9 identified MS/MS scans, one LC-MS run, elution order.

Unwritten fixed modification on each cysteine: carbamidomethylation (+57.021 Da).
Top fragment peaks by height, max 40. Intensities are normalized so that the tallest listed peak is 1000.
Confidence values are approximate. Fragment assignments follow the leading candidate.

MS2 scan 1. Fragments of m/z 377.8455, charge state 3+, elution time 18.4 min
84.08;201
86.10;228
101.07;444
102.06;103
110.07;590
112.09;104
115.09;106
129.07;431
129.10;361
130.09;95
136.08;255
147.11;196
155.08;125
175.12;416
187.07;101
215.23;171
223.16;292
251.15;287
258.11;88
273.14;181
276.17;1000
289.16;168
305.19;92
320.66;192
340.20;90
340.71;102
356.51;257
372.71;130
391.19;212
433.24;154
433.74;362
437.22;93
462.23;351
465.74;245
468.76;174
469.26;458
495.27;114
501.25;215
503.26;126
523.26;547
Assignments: 175.12 y1, 276.17 y2, 391.19 y3, 462.23 y4, 251.15 b2, 523.26 b6, 223.16 a2, 495.27 a6, 356.51 precursor-CH4SO 3+, 86.10 Imm-L/I, 110.07 Imm-H, 112.09 Imm-R-NH3
Leading candidate: HIGTGGM[Oxidation]ADTR
How sure: firm, 99%
Error: +0.7 ppm; Explained intensity: 45%; Cleavages seen: 6 of 10; Precursor neutral mass: 1130.515 Da

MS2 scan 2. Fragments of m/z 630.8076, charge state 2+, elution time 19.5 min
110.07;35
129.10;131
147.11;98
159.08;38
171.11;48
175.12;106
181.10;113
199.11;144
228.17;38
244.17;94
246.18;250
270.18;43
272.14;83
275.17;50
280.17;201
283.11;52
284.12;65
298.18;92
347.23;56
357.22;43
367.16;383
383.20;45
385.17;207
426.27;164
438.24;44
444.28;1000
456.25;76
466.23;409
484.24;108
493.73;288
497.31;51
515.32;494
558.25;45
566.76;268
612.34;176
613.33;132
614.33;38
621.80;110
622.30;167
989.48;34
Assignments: 147.11 y1, 275.17 y2, 989.48 y8, 272.14 b2, 493.73 b8 2+, 129.10 y1-H2O, 621.80 precursor-H2O 2+, 622.30 precursor-NH3 2+
Leading candidate: RDWRAEGDQK
How sure: good, 90%
Error: -0.0 ppm; Explained intensity: 16%; Cleavages seen: 3 of 9; Precursor neutral mass: 1259.601 Da

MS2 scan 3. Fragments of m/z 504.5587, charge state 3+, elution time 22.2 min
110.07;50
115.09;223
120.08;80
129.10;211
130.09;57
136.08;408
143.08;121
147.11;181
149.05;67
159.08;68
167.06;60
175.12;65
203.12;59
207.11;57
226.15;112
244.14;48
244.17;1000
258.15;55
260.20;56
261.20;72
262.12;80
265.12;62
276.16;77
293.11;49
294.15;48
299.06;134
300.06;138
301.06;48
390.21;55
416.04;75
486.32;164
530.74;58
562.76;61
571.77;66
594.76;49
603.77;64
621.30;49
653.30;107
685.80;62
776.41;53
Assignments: 147.11 y1, 294.15 y2, 603.77 y10 2+, 143.08 b2, 129.10 y1-H2O, 130.09 y1-NH3, 390.21 y3-NH3, 530.74 y9-NH3 2+, 571.77 y10-CH4SO 2+, 594.76 y10-H2O 2+, 115.09 a2, 110.07 Imm-H, 136.08 Imm-Y
Leading candidate: AAYEQNHGM[Oxidation]SLM[Oxidation]K
How sure: good, 90%
Error: -0.1 ppm; Explained intensity: 35%; Cleavages seen: 4 of 12; Precursor neutral mass: 1510.654 Da

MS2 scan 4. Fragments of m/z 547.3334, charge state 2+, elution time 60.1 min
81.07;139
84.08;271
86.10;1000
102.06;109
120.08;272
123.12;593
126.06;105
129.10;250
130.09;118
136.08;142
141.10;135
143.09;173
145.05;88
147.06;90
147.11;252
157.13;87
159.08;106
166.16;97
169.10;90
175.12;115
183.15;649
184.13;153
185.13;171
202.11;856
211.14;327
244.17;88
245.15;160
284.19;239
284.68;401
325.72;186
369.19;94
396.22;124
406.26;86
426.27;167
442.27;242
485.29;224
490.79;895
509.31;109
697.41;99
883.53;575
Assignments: 147.11 y1, 883.53 y8, 442.27 y8 2+, 490.79 y9 2+, 211.14 b2, 129.10 y1-H2O, 130.09 y1-NH3, 183.15 a2, 141.10 PA-CO internal, 169.10 PA internal, 396.22 PAVQ internal, 509.31 PAVQI internal, 84.08 Imm-K-NH3, 86.10 Imm-L/I
Leading candidate: LPPAVQILDK
How sure: good, 90%
Error: -1.9 ppm; Explained intensity: 50%; Cleavages seen: 3 of 9; Precursor neutral mass: 1092.652 Da

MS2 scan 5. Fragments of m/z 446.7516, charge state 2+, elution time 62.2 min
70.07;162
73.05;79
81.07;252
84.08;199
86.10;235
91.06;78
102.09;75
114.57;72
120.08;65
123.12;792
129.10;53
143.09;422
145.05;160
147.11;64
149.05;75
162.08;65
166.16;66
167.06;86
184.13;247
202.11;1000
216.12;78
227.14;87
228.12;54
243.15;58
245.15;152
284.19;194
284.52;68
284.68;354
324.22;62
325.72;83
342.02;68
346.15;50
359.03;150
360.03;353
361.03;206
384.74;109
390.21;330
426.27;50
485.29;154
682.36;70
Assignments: 147.11 y1, 682.36 y6, 390.21 y7 2+, 129.10 y1-H2O, 70.07 Imm-P, 84.08 Imm-K-NH3, 86.10 Imm-L/I, 120.08 Imm-F
Leading candidate: LPGMLSFK
How sure: good, 90%
Error: -0.2 ppm; Explained intensity: 17%; Cleavages seen: 3 of 7; Precursor neutral mass: 891.489 Da

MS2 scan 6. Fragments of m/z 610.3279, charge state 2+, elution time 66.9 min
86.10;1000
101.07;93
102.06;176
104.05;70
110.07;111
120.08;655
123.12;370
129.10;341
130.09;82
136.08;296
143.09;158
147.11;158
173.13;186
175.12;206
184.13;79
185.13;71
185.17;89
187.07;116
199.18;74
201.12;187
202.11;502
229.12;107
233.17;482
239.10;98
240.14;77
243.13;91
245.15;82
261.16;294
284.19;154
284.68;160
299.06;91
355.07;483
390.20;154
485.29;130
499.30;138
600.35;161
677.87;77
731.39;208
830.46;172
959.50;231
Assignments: 175.12 y1, 499.30 y5, 600.35 y6, 731.39 y7, 830.46 y8, 959.50 y9, 261.16 b2, 390.20 b3, 233.17 a2, 201.12 EV-CO internal, 229.12 EV internal, 243.13 LE internal, 86.10 Imm-L/I, 102.06 Imm-E, 104.05 Imm-M, 120.08 Imm-F
Leading candidate: FLEVMTGPGLR
How sure: firm, 99%
Error: -1.5 ppm; Explained intensity: 51%; Cleavages seen: 6 of 10; Precursor neutral mass: 1218.641 Da

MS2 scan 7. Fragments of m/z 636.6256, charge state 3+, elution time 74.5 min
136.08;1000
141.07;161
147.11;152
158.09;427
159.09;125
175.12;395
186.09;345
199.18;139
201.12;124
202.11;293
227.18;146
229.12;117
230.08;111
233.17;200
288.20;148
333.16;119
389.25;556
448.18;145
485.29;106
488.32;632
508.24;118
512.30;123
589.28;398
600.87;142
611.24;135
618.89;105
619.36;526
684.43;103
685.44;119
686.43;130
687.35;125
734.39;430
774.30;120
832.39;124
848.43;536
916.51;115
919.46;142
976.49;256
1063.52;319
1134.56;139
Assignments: 175.12 y1, 288.20 y2, 389.25 y3, 488.32 y4, 619.36 y5, 734.39 y6, 848.43 y7, 919.46 y8, 976.49 y9, 1063.52 y10, 1134.56 y11, 186.09 b2, 333.16 b3, 448.18 b4, 611.24 b5, 158.09 a2, 201.12 VT internal, 230.08 ND internal, 136.08 Imm-Y
Leading candidate: NAFDYYASGANDMVTLR
How sure: firm, 99%
Error: +1.6 ppm; Explained intensity: 67%; Cleavages seen: 15 of 16; Precursor neutral mass: 1906.855 Da

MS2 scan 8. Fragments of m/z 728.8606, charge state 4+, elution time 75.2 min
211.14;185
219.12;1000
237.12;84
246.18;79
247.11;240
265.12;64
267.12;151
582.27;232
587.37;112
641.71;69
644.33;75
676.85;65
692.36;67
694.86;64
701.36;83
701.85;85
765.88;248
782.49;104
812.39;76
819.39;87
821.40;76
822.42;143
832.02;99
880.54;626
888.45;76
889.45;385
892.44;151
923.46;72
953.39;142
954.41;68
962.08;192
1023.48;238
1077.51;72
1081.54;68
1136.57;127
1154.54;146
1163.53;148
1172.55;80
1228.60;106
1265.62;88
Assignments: 246.18 y2, 692.36 y6, 821.40 y7, 892.44 y8, 1023.48 y9, 1136.57 y10, 1265.62 y11, 701.85 y12 2+, 1228.60 y22 2+, 819.39 y22 3+, 889.45 y24 3+, 247.11 b2, 1154.54 b21 2+, 1163.53 y21-NH3 2+, 219.12 a2, 211.14 PI internal
Leading candidate: M[Oxidation]VPILELGRPGSEDHEIMAESMDIVK
How sure: good, 90%
Error: +0.1 ppm; Explained intensity: 51%; Cleavages seen: 11 of 25; Precursor neutral mass: 2911.413 Da

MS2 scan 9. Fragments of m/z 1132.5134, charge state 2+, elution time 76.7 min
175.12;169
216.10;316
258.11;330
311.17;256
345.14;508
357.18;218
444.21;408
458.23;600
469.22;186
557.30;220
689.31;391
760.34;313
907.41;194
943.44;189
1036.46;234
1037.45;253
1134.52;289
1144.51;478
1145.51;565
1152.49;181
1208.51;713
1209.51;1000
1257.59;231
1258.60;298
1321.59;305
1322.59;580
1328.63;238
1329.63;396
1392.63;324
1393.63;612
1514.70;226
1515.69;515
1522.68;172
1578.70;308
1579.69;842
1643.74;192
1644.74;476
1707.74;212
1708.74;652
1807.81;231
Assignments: 175.12 y1, 469.22 y3, 689.31 y5, 760.34 y6, 907.41 y7, 1036.46 y8, 1208.51 y10, 1321.59 y11, 1392.63 y12, 1578.70 y14, 1707.74 y15, 458.23 b4, 557.30 b5, 943.44 b9, 1144.51 y10-CH4SO, 1257.59 y11-CH4SO, 1328.63 y12-CH4SO, 1514.70 y14-CH4SO, 1643.74 y15-CH4SO, 311.17 b3-H2O, 258.11 GEA internal, 345.14 SQE internal, 357.18 QEV internal, 444.21 SQEV internal, 1037.45 y8 13C, 1145.51 y10-CH4SO 13C, 1209.51 y10 13C, 1258.60 y11-CH4SO 13C
Leading candidate: ISQEVEGEALGDEFAGYM[Oxidation]FR
How sure: firm, 99%
Error: +0.9 ppm; Explained intensity: 64%; Cleavages seen: 12 of 19; Precursor neutral mass: 2263.012 Da

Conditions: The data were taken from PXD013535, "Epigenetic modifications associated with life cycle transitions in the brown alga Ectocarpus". The specimen is from Ectocarpus siliculosus. Experimental condition: strain: Ec32; material: histones from isolated nuclei; extract: acid-extracted histones, SDS-PAGE gel band, protease digest. The sample was digested using trypsin. Fragment spectra were generated by HCD and measured on Q Exactive HF-X.